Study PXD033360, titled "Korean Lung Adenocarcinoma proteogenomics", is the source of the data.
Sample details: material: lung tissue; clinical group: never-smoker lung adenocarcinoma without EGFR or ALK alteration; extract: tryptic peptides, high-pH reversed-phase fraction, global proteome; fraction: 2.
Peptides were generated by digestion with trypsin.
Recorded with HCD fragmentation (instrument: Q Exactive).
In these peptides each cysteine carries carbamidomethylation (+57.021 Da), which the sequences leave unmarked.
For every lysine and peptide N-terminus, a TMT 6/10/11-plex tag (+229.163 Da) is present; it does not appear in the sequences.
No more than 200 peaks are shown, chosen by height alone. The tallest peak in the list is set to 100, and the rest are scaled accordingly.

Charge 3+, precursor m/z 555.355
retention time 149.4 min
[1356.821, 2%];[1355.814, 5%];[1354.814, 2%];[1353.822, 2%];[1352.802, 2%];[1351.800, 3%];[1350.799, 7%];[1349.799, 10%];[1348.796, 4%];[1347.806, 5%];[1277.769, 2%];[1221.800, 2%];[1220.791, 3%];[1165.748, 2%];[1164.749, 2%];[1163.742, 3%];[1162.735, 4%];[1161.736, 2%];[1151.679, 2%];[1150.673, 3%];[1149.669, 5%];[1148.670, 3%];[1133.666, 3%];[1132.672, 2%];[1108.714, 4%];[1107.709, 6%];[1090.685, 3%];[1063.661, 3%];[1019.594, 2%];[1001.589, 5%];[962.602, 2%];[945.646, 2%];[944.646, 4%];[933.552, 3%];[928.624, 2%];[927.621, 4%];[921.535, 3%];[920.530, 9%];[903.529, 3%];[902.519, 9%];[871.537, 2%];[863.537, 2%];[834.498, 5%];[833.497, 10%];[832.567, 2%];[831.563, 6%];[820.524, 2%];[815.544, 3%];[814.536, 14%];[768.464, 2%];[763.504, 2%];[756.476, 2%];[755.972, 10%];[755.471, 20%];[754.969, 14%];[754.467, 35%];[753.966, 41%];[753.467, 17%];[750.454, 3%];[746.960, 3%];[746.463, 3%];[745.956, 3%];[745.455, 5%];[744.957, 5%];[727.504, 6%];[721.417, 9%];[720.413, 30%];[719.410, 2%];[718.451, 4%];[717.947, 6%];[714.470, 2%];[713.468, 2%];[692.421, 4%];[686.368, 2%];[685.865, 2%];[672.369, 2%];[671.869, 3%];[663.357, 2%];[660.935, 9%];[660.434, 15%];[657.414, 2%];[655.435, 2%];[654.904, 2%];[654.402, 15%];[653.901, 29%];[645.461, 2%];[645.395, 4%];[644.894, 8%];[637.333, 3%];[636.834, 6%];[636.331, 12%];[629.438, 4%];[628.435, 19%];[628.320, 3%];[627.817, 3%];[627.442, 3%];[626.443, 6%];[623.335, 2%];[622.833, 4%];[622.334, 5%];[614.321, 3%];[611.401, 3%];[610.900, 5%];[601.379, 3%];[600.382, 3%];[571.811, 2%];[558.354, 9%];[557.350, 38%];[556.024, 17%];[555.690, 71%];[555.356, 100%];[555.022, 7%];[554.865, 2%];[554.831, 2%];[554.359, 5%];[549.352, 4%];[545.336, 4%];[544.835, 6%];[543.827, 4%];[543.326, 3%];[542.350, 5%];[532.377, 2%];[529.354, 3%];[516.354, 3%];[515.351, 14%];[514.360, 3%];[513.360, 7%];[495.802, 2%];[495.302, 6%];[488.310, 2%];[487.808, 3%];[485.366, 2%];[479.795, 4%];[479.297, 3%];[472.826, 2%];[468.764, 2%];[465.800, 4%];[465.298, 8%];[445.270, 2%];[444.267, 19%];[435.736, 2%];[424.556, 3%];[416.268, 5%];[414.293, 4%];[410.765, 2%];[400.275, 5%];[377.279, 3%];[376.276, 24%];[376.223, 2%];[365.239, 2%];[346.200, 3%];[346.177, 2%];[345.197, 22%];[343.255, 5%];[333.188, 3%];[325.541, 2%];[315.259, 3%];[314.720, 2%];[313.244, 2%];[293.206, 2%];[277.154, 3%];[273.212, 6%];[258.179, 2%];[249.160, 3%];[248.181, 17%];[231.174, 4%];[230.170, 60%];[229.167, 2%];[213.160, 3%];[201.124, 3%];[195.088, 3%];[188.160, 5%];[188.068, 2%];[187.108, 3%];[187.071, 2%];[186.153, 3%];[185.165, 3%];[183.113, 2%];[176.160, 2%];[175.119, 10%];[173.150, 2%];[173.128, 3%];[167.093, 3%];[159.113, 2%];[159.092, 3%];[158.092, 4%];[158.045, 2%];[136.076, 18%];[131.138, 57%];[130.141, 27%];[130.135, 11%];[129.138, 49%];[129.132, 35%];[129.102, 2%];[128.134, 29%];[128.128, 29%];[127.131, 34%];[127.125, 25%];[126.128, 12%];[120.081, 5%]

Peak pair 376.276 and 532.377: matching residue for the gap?
The match is arginine (R): gap 156.101, residue mass 156.101.

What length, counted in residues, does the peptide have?
A total of 10 residues.

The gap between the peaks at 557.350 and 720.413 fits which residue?
Observed difference: 163.063. Matching residue: tyrosine (Y). Residue mass: 163.063.

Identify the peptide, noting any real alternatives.
DVLYLSVIRK
Confidence in the match: very strong

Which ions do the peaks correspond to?
126.128: tag reporter
127.125: tag reporter
127.131: tag reporter
128.128: tag reporter
128.134: tag reporter
129.132: tag reporter
129.138: tag reporter
130.135: tag reporter
130.141: tag reporter
131.138: tag reporter
136.076: Imm-Y
159.113: int(SV-28)
173.128: int(LS-28)
183.113: int(LS-18)
185.165: int(VL-28)
187.108: int(SV)
201.124: int(LS)
213.160: int(VL)
230.170: cleaved tag
231.174: cleaved tag isotope
249.160: int(LY-28)
258.179: y2-17(2+)
277.154: int(LY)
314.720: y3-17(2+)
345.197: b1
346.200: b1 isotope
376.223: int(VLY)
376.276: y1
377.279: y1 isotope
416.268: a2
444.267: b2
445.270: b2 isotope
472.826: y6(2+)
515.351: y2-17
516.354: y2-17 isotope
529.354: a3
532.377: y2
549.352: p-18(3+)
555.356: p(3+)
555.690: p(3+) isotope
556.024: p(3+) 2nd isotope
557.350: b3
558.354: b3 isotope
610.900: y8(2+)
611.401: y8(2+) isotope
628.435: y3-17
629.438: y3-17 isotope
644.894: b9(2+)
645.395: b9(2+) isotope
645.461: y3
660.434: y9(2+)
660.935: y9(2+) isotope
692.421: a4
720.413: b4
721.417: b4 isotope
727.504: y4-17
814.536: y5-17
815.544: y5-17 isotope
831.563: y5
832.567: y5 isotope
833.497: b5
834.498: b5 isotope
902.519: b6-18
903.529: b6-18 isotope
920.530: b6
921.535: b6 isotope
927.621: y6-17
928.624: y6-17 isotope
944.646: y6
945.646: y6 isotope
1001.589: b7-18
1019.594: b7
1090.685: y7-17
1107.709: y7
1108.714: y7 isotope
1132.672: b8
1133.666: b8 isotope
1220.791: y8
1221.800: y8 isotope

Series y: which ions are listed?
y1, y2, y3, y5, y6, y7, y8 and y9.